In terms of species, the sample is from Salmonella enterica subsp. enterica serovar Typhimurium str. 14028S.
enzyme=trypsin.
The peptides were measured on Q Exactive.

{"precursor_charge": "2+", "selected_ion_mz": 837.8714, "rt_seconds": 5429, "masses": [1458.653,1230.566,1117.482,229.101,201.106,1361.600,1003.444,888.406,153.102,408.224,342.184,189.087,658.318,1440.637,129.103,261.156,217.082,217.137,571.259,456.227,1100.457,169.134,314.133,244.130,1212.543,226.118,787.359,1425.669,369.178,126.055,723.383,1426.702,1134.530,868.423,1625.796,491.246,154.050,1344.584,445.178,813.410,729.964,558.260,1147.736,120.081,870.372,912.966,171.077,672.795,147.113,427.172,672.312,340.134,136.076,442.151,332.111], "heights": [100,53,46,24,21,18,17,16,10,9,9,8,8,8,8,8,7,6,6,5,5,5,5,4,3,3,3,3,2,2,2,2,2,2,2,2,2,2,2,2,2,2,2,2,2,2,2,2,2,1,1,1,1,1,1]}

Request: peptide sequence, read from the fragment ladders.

A precursor at m/z 837.8714 with charge 2+ means a neutral mass of 1673.728 Da.

Starting from water plus a proton (19.018), the y series reads from the C-terminus:
y1 147.113: +128.095 = K
y2 261.156: +114.043 = N
y3 408.224: +147.068 = F
y5 658.318: +250.094 = a gap, perhaps S + Y
y6 787.359: +129.041 = E
y7 888.406: +101.047 = T
y8 1003.444: +115.038 = D
y9 1117.482: +114.038 = N
y10 1230.566: +113.084 = L/I
y11 1361.600: +131.034 = M
y12 1458.653: +97.053 = P
Going from the last y ion to the whole peptide (MH+): 216.08 = a gap, perhaps D + T, or E + S

Reading the b ions from the N-terminus, with a proton (1.007) as the start:
b2 217.082: +216.075 = a gap, perhaps D + T, or E + S
b3 314.133: +97.051 = P
b4 445.178: +131.045 = M
b5 558.260: +113.082 = L/I
b6 672.312: +114.052 = N

Together the steps give [216.075]PMLNDTE[250.094]FNK, with each open stretch written as its mass. Read L as L or I.

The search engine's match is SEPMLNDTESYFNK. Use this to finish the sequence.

216.075 Da is SE, whose residues add up to 216.075.
250.094 Da is SY, whose residues add up to 250.095.
The peptide's calculated mass is 1673.724 Da.

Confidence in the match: 99%
Fragment ions: 120.081 = imm. F, 129.103 = y1-H2O, 136.076 = imm. Y, 147.113 = y1, 189.087 = a2, 201.106 = int PM-CO, 217.082 = b2, 229.101 = int PM, 244.130 = y2-NH3, 261.156 = y2, 314.133 = b3, 342.184 = int PML, 408.224 = y3, 427.172 = b4-H2O, 445.178 = b4, 456.227 = int PMLN, 558.260 = b5, 571.259 = int PMLND, 658.318 = y5, 672.312 = b6, 672.795 = y11-NH3^2, 787.359 = y6, 870.372 = b8-H2O, 888.406 = y7, 1003.444 = y8, 1100.457 = y9-NH3, 1117.482 = y9, 1212.543 = y10-H2O, 1230.566 = y10, 1344.584 = y11-NH3, 1361.600 = y11, 1440.637 = y12-H2O, 1458.653 = y12